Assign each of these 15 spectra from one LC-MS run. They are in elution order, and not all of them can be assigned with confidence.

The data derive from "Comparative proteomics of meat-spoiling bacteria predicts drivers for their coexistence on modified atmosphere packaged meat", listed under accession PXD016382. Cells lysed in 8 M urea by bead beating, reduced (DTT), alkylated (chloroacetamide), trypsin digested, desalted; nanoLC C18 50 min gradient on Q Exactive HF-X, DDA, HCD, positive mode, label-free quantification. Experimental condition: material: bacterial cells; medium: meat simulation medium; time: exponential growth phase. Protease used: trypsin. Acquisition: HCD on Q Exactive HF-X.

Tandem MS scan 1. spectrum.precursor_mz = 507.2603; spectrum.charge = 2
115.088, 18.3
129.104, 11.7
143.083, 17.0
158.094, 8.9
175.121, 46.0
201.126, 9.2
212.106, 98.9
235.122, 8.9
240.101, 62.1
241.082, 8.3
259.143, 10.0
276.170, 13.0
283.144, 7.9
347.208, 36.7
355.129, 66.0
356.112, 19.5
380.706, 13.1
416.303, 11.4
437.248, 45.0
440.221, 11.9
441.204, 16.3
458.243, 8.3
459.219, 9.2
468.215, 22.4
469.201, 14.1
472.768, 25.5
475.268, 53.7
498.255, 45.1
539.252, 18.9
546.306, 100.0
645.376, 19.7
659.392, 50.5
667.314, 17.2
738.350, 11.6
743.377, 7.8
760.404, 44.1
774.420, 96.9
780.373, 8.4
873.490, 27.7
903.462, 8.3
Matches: {"QE[Dehydrated]DLAQATR": 0.75, "something unlisted": 0.25}
Observed mass: 1012.506 Da
Interpreted peaks: 158.094: y1-NH3 | 175.121: y1 | 212.106: a2 | 240.101: b2 | 259.143: y2-NH3 | 276.170: y2 | 347.208: y3 | 355.129: b3 | 440.221: a4 | 458.243: y4-NH3 | 468.215: b4 | 475.268: y4 | 498.255: precursor-H2O²⁺ | 539.252: b5 | 546.306: y5 | 659.392: y6 | 667.314: b6 | 738.350: b7 | 774.420: y7

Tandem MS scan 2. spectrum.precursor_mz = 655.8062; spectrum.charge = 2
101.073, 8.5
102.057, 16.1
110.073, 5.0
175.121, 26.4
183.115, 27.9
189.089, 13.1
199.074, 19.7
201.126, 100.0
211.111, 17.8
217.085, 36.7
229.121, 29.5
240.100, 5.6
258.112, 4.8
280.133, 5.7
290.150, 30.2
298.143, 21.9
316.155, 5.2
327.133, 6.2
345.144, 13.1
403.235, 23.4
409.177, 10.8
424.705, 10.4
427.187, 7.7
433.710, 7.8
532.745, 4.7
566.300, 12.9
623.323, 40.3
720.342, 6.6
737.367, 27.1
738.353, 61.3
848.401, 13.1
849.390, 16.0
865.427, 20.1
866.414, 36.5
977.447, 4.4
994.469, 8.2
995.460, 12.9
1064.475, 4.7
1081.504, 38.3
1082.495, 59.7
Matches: {"EVSEQN[Deamidated]GYIDR": 0.98}
Share of listed intensity explained: 83% | Observed mass: 1309.598 Da
Interpreted peaks: 101.073: imm(Q) | 102.057: a1 | 175.121: y1 | 189.089: internal-SE-CO | 199.074: internal-SE-H2O | 201.126: a2 | 211.111: b2-H2O | 217.085: internal-SE | 229.121: b2 | 240.100: internal-EQ-H2O | 258.112: internal-EQ | 290.150: y2 | 298.143: b3-H2O | 316.155: b3 | 327.133: internal-SEQ-H2O | 345.144: internal-SEQ | 403.235: y3 | 424.705: y7-H2O²⁺ | 427.187: b4-H2O | 433.710: y7²⁺ | 532.745: y9-H2O²⁺ | 566.300: y4 | 623.323: y5 | 720.342: y6-H2O | 738.353: y6 | 848.401: y7-H2O | 849.390: y7-NH3 | 866.414: y7 | 977.447: y8-H2O | 995.460: y8 | 1064.475: y9-H2O | 1082.495: y9

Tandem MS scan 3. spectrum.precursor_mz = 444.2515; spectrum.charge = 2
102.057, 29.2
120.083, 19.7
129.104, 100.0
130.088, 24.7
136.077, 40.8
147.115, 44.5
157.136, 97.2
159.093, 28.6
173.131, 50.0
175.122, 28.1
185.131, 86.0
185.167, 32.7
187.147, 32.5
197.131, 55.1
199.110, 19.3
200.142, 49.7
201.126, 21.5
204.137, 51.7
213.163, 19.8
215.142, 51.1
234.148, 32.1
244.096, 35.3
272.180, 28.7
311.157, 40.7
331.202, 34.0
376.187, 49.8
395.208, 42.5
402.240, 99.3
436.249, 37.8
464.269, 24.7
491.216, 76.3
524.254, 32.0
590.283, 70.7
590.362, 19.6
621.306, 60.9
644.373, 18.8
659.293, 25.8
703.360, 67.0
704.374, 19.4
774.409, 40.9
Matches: {"LAIVDGN[Deamidated]GK": 0.98}
Share of listed intensity explained: 37% | Protein's organism: Leuconostoc gelidum | Observed mass: 886.488 Da
Interpreted peaks: 129.104: y1-H2O | 130.088: y1-NH3 | 147.115: y1 | 157.136: a2 | 185.131: b2 | 204.137: y2 | 376.187: y4 | 491.216: y5 | 590.283: y6 | 774.409: y8

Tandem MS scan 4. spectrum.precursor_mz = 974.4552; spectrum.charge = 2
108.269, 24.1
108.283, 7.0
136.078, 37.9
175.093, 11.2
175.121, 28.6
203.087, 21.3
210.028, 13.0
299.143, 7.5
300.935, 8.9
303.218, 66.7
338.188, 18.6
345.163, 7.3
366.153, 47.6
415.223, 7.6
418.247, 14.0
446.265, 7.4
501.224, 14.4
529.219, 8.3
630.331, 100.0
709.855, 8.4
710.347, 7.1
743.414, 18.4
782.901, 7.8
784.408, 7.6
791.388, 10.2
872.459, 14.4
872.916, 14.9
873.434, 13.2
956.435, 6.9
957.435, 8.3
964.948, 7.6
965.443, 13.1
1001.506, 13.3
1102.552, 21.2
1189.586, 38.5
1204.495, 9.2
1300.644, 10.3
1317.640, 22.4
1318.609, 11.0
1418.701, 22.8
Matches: {"MAYYTQSTEEIPDDKR as its M+1 isotope": 0.99}
Share of listed intensity explained: 76% | Observed mass: 1946.896 Da (M+1 peak)
Interpreted peaks: 136.078: imm(Y) | 175.093: a2 | 175.121: y1 | 203.087: b2 | 303.218: y2 | 366.153: b3 | 418.247: y3 | 501.224: a4 | 529.219: b4 | 630.331: y5 | 709.855: y12²⁺ | 743.414: y6 | 791.388: y13²⁺ | 872.459: y7 | 872.916: y14²⁺ | 964.948: precursor-H2O²⁺ | 965.443: precursor-NH3²⁺ | 1001.506: y8 | 1102.552: y9 | 1189.586: y10 | 1204.495: b10 | 1317.640: y11 | 1418.701: y12

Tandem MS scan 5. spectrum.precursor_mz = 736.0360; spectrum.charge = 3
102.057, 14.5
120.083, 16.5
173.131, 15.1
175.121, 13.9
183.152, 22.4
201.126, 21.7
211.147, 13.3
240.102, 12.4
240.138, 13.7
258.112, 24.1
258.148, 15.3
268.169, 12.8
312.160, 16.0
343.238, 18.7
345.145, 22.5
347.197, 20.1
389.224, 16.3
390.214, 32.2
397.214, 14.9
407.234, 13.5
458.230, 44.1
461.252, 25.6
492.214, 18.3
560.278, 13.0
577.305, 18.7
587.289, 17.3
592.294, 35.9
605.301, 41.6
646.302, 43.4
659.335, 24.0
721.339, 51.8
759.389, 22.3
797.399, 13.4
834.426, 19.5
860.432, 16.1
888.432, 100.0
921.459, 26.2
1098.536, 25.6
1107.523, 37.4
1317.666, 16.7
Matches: {"RYPNDIEPLGESLEMASQR as its M+1 isotope": 0.99}
Share of listed intensity explained: 60% | Protein's organism: Leuconostoc gelidum | Observed mass: 2205.086 Da (M+1 peak)
Interpreted peaks: 102.057: imm(E) | 173.131: internal-SL-CO | 175.121: y1 | 183.152: internal-PL-CO | 201.126: internal-SL | 211.147: internal-PL | 268.169: internal-PLG | 390.214: y3 | 397.214: internal-EPLG | 461.252: y4 | 592.294: y5 | 646.302: b5 | 659.335: y12²⁺ | 721.339: y6 | 759.389: b6 | 834.426: y7 | 860.432: a7 | 888.432: b7 | 921.459: y8 | 1107.523: y10 | 1317.666: y12

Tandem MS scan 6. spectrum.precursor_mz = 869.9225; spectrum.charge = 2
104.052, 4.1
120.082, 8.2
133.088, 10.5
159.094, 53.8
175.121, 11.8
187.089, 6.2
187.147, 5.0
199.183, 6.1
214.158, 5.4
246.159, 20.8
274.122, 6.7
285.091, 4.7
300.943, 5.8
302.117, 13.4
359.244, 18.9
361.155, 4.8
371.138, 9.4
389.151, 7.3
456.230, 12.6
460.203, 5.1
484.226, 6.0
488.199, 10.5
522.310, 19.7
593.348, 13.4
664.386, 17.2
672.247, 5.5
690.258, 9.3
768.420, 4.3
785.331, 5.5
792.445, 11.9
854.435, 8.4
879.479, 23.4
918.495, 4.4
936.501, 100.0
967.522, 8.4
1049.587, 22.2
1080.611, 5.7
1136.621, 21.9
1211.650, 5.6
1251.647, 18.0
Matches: {"D[Dehydrated]GFWDSLGSQAAYIAR": 0.85, "something unlisted": 0.15}
Share of listed intensity explained: 81% | Observed mass: 1737.830 Da
Interpreted peaks: 120.082: imm(F) | 159.094: imm(W) | 175.121: y1 | 246.159: y2 | 274.122: a3 | 302.117: b3 | 359.244: y3 | 371.138: internal-WDS-H2O | 389.151: internal-WDS | 460.203: a4 | 488.199: b4 | 522.310: y4 | 593.348: y5 | 664.386: y6 | 672.247: b6-H2O | 690.258: b6 | 785.331: b7-H2O | 792.445: y7 | 879.479: y8 | 918.495: y9-H2O | 936.501: y9 | 1049.587: y10 | 1136.621: y11 | 1251.647: y12

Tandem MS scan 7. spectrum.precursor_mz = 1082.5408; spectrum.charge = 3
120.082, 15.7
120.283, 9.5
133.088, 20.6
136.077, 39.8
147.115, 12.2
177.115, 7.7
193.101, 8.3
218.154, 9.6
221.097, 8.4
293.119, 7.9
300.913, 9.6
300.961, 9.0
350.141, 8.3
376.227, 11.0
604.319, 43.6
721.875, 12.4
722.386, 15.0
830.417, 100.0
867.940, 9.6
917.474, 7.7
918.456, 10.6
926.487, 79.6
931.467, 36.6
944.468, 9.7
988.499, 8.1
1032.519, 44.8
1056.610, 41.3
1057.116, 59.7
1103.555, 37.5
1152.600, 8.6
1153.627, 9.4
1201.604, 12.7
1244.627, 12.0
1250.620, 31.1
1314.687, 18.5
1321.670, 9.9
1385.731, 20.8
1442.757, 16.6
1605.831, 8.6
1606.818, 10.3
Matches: {"EMLAILHTYELAGYETSAFATTPEPMSAAK as its M+2 isotope": 0.98}
Share of listed intensity explained: 64% | Observed mass: 3244.601 Da (M+2 peak)
Interpreted peaks: 120.082: imm(F) | 136.077: imm(Y) | 147.115: y1 | 193.101: internal-GY-CO | 218.154: y2 | 221.097: internal-GY | 293.119: internal-YE | 350.141: internal-GYE | 376.227: y4 | 604.319: y6 | 721.875: b13²⁺ | 830.417: y8 | 867.940: b15²⁺ | 918.456: b16²⁺ | 931.467: y9 | 988.499: b18-H2O²⁺ | 1032.519: y10 | 1103.555: y11 | 1201.604: b10 | 1250.620: y12 | 1314.687: b11 | 1321.670: y13 | 1385.731: b12 | 1442.757: b13 | 1605.831: b14

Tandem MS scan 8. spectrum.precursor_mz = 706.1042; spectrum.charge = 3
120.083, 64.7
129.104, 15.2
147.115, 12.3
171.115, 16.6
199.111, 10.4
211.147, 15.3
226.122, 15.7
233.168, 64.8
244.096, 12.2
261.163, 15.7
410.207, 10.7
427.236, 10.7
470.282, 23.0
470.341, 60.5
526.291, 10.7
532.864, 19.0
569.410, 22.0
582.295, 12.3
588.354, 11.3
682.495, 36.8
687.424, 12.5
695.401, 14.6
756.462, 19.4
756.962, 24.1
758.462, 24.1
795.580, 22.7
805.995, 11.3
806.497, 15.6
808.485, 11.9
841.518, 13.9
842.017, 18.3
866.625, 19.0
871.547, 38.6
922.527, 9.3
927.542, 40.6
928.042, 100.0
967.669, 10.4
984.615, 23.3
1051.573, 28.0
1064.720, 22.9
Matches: {"KPLMPQLNEPTAIIVPLLK as its M+1 isotope": 0.99}
Share of listed intensity explained: 37% | Protein's organism: Leuconostoc gelidum | Observed mass: 2115.291 Da (M+1 peak)
Interpreted peaks: 129.104: y1-H2O | 147.115: y1 | 470.282: b4 | 470.341: y4 | 526.291: b9²⁺ | 532.864: y10²⁺ | 569.410: y5 | 582.295: internal-PQLNE | 682.495: y6 | 695.401: b6 | 795.580: y7 | 808.485: b7 | 866.625: y8 | 922.527: b8 | 967.669: y9 | 1051.573: b9 | 1064.720: y10

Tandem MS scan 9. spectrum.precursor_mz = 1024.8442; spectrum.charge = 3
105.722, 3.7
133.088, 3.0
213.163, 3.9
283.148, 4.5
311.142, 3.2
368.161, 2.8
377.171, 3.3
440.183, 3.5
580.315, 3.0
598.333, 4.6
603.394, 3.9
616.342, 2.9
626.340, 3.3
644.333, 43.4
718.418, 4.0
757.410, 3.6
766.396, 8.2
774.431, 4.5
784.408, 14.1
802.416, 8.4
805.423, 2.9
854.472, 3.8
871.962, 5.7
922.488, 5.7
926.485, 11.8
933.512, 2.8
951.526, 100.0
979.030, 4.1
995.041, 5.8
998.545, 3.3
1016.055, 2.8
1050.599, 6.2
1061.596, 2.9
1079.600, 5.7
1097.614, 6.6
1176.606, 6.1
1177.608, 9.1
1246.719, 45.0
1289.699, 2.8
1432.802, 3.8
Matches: {"YFEWM[Oxidation]QDVITPEFLSTHEVTDINLK as its M+1 isotope": 0.50, "YFEW[Oxidation]MQDVITPEFLSTHEVTDINLK as its M+1 isotope": 0.10, "something unlisted": 0.40}
Localization is not certain.
Observed mass: 3071.511 Da (M+1 peak)
Interpreted peaks for the leading candidate: 283.148: a2 | 311.142: b2 | 440.183: b3 | 871.962: y15²⁺ | 922.488: y16²⁺ | 979.030: y17²⁺

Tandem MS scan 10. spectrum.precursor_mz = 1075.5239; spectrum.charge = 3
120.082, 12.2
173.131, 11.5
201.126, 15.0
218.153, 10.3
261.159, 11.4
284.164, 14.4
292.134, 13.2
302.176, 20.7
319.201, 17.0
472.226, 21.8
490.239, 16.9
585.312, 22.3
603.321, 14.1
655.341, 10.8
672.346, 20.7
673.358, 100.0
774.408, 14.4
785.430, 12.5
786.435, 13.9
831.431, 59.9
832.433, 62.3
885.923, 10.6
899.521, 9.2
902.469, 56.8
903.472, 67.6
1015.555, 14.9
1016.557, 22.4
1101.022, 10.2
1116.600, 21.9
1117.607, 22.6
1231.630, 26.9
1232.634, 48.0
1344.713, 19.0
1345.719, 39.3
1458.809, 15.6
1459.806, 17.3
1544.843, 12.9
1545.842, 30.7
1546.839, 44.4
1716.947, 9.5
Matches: {"SGFFLNVMQGGLSDPAIDNYLHDENIDNK as its M+1 isotope": 0.40, "something unlisted": 0.60}
Observed mass: 3223.550 Da (M+1 peak)
Interpreted peaks: 120.082: imm(F) | 261.159: y2 | 292.134: b3 | 603.321: y5 | 885.923: y15²⁺

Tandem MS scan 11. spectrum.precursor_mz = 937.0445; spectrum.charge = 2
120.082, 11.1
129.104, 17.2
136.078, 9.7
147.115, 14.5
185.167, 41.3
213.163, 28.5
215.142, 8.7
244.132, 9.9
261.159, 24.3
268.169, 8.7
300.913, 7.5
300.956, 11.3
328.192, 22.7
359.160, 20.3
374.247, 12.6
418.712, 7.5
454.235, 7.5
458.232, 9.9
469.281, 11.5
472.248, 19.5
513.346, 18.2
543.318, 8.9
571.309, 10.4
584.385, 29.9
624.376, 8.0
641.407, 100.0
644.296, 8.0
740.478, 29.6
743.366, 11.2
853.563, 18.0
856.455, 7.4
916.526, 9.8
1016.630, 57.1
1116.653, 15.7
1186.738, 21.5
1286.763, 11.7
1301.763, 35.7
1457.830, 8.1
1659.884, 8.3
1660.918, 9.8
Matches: {"VLDSGVDGIYLVGPLLNK as its M+1 isotope": 0.99}
Share of listed intensity explained: 76% | Protein's organism: Leuconostoc gelidum | Observed mass: 1872.074 Da (M+1 peak)
Interpreted peaks: 129.104: y1-H2O | 136.078: imm(Y) | 147.115: y1 | 185.167: a2 | 213.163: b2 | 244.132: y2-NH3 | 261.159: y2 | 268.169: internal-GPL | 328.192: b3 | 359.160: internal-DSGV | 374.247: y3 | 454.235: b5-H2O | 472.248: b5 | 584.385: y5 | 624.376: y6-NH3 | 641.407: y6 | 740.478: y7 | 743.366: b8 | 853.563: y8 | 856.455: b9 | 1016.630: y9 | 1186.738: y11 | 1301.763: y12

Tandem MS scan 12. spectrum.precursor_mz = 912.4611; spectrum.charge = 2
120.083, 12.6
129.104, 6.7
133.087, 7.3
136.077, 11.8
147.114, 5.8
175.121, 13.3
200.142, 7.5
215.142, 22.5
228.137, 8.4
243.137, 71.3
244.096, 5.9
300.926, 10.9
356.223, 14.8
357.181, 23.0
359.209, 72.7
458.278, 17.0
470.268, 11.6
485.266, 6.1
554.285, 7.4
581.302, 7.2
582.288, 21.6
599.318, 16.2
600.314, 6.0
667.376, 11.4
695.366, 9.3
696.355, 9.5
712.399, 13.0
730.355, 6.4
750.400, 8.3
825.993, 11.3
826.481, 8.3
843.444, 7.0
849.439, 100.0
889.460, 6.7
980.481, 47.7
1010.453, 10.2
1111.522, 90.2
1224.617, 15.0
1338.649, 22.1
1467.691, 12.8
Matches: {"LELENIMMPYMVPSR as its M+1 isotope": 0.99}
Share of listed intensity explained: 83% | Protein's organism: Leuconostoc gelidum | Observed mass: 1822.908 Da (M+1 peak)
Interpreted peaks: 136.077: imm(Y) | 175.121: y1 | 200.142: internal-NI-CO | 215.142: a2 | 228.137: internal-NI | 243.137: b2 | 244.096: internal-EN | 356.223: b3 | 357.181: internal-LEN | 359.209: y3 | 458.278: y4 | 470.268: internal-LENI | 485.266: b4 | 581.302: b5-H2O | 582.288: b5-NH3 | 599.318: b5 | 695.366: b6-NH3 | 712.399: b6 | 843.444: b7 | 849.439: y7 | 980.481: y8 | 1111.522: y9 | 1224.617: y10 | 1338.649: y11 | 1467.691: y12

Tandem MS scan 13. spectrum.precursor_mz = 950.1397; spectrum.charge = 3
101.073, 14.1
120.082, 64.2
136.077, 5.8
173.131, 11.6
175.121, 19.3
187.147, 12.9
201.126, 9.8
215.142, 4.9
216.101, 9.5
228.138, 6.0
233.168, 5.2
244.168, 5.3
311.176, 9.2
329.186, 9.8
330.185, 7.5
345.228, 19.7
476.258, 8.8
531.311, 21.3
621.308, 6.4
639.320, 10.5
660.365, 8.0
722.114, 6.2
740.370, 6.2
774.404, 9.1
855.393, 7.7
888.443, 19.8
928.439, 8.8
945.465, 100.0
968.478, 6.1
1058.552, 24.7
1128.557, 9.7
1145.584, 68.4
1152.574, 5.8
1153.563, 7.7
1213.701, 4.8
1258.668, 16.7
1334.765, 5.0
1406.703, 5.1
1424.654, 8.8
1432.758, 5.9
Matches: {"LSQFYTDLNTDGSFISLGNNEWGLR as its M+1 isotope": 0.98}
Share of listed intensity explained: 86% | Observed mass: 2847.397 Da (M+1 peak)
Interpreted peaks: 101.073: imm(Q) | 120.082: imm(F) | 136.077: imm(Y) | 173.131: a2 | 175.121: y1 | 201.126: b2 | 216.101: internal-SQ | 228.138: internal-LN | 311.176: b3-H2O | 329.186: b3 | 345.228: y3 | 476.258: b4 | 531.311: y4 | 621.308: b5-H2O | 639.320: b5 | 740.370: b6 | 774.404: y6 | 855.393: b7 | 888.443: y7 | 928.439: y8-NH3 | 945.465: y8 | 968.478: b8 | 1058.552: y9 | 1128.557: y10-NH3 | 1145.584: y10 | 1258.668: y11 | 1424.654: b13-H2O

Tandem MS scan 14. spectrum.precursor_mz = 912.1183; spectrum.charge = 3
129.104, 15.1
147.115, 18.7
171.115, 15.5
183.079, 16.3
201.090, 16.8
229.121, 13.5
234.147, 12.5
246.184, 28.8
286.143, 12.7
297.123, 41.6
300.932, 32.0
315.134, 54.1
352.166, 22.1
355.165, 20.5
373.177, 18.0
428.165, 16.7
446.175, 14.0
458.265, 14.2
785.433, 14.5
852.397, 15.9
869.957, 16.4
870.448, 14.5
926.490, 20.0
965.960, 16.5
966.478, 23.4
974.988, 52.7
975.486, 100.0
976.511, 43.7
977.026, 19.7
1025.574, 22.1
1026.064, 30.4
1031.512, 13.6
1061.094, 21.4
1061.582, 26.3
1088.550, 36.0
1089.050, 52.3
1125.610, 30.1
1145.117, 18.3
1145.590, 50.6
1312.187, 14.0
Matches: {"EANMLNIPVVAMIDTNANPEVVDVK plus a calcium ion in place of two protons (+37.947 Da), site not determined": 0.40, "something unlisted": 0.60}
Observed mass: 2733.333 Da
Interpreted peaks: 129.104: y1-H2O | 147.115: y1 | 183.079: b2-H2O | 201.090: b2 | 246.184: y2 | 297.123: b3-H2O | 315.134: b3 | 428.165: b4-H2O | 446.175: b4 | 966.478: y18-NH3²⁺ | 974.988: y18²⁺ | 975.486: y18²⁺ isotope | 1088.550: y20²⁺ | 1089.050: y20²⁺ isotope

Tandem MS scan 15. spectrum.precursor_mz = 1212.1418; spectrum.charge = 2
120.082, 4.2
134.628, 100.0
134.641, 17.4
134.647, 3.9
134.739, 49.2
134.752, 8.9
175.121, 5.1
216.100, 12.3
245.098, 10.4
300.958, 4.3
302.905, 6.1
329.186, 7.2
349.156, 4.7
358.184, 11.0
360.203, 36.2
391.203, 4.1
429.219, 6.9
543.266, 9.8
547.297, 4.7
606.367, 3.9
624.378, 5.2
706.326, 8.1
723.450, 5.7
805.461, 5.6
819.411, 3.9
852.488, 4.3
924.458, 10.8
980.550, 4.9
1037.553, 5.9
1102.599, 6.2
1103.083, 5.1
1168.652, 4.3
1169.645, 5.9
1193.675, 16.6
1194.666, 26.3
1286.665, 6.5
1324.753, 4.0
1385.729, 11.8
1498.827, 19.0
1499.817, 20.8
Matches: {"SQIFAFPTHTGVVLPM[Oxidation]IANYLS as its M+1 isotope": 0.85, "something unlisted": 0.15}
Share of listed intensity explained: 18% | Observed mass: 2422.269 Da (M+1 peak)
Interpreted peaks: 120.082: imm(F) | 216.100: b2 | 329.186: b3 | 547.297: b5 | 924.458: y8 | 1037.553: y9 | 1102.599: b20²⁺ | 1286.665: b12 | 1385.729: b13 | 1498.827: b14